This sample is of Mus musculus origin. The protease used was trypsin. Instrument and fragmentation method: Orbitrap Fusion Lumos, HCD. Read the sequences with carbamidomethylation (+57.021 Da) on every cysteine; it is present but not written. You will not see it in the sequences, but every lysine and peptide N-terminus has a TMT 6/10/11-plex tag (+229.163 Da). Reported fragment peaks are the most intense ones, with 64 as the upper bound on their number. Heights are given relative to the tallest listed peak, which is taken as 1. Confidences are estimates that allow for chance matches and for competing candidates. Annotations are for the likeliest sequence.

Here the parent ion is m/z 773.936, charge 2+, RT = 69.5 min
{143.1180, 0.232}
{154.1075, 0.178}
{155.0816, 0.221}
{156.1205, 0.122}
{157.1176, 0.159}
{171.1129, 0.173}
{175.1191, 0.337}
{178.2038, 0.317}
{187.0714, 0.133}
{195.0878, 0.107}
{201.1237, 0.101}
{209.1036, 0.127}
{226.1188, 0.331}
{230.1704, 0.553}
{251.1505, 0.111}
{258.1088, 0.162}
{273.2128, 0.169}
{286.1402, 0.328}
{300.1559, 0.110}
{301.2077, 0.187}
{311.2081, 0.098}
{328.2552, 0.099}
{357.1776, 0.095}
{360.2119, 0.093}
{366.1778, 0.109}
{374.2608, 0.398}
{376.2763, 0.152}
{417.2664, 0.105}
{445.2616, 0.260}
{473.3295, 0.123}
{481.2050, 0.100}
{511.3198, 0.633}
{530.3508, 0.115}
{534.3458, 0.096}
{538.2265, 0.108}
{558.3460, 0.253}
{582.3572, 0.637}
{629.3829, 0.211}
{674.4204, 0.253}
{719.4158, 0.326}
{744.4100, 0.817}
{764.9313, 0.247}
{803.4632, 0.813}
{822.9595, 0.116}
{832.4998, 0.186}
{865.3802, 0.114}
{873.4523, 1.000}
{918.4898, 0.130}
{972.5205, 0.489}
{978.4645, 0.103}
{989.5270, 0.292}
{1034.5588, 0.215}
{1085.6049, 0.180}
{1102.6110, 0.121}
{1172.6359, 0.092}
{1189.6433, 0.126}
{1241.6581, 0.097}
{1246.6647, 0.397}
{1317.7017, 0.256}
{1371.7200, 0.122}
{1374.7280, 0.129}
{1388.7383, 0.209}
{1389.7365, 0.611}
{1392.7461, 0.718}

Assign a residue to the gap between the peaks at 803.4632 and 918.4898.
The match is aspartate (D): gap 115.0266, residue mass 115.0269.

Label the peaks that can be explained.
175.1191 y1 | 674.4204 y6 | 803.4632 y7 | 918.4898 y8 | 989.5270 y9 | 1102.6110 y10 | 1189.6433 y11 | 1246.6647 y12 | 301.2077 b1 | 445.2616 b3 | 558.3460 b4 | 629.3829 b5 | 744.4100 b6 | 873.4523 b7 | 972.5205 b8 | 1085.6049 b9 | 1172.6359 b10 | 1241.6581 b11-18 | 273.2128 a1 | 417.2664 a3 | 530.3508 a4 | 764.9313 precursor-18^2 | 187.0714 internal AD | 201.1237 internal SI | 300.1559 internal IAD | 230.1704 whole tag

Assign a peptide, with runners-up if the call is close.
AGSIADEVLSSIR
Posterior probability: 99%

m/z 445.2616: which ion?
m/z 445.2616 represents b3, namely the first 3 residues (AGS), charge 1+.